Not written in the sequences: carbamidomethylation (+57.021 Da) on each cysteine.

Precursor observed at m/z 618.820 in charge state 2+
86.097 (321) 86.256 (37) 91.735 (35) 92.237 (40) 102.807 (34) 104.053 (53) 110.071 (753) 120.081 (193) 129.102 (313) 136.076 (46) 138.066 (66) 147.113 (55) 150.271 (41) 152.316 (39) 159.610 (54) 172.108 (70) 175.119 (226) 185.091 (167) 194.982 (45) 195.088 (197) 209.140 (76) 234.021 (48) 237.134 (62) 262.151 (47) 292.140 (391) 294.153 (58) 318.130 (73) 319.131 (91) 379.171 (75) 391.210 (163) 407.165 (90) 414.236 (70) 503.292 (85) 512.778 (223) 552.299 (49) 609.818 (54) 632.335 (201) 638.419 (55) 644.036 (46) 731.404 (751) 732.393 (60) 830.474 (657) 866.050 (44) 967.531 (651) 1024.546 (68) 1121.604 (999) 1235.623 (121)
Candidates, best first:
#1 DPGHVVEQLSR | 0.99
PTMs: none
Molecular formula: C52H85N17O18
Calculated monoisotopic mass: 1235.6258 Da
Backbone bonds with an ion: 9 of 10
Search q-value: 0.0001
Protein: Neuronal pentraxin-2 (NPTX2, P47972)
Measured neutral mass: 1235.625 Da
Residues whose order the peaks leave open: Q8-L9
Peak assignments:
mz,ion
175.119,y1
262.151,y2
503.292,y4
632.335,y5
731.404,y6
830.474,y7
967.531,y8
1024.546,y9
512.778,y9^2
1121.604,y10
407.165,b4
552.299,y10-H2O^2
294.153,b6-H2O^2
185.091,a2
379.171,a4
609.818,precursor-H2O^2
195.088,internal-GH
209.140,internal-HV-CO
237.134,internal-HV
292.140,internal-PGH
391.210,internal-PGHV
86.097,imm(L/I)
110.071,imm(H)

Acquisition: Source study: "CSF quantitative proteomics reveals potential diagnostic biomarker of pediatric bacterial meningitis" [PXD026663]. Sample organism: Homo sapiens. The sample: material: cerebrospinal fluid. Enzyme used for proteolysis: trypsin. What were the spectra measured on? Q Exactive. These are deconvoluted peaks, so an ion of higher charge, the precursor included, can appear at its 1+ m/z.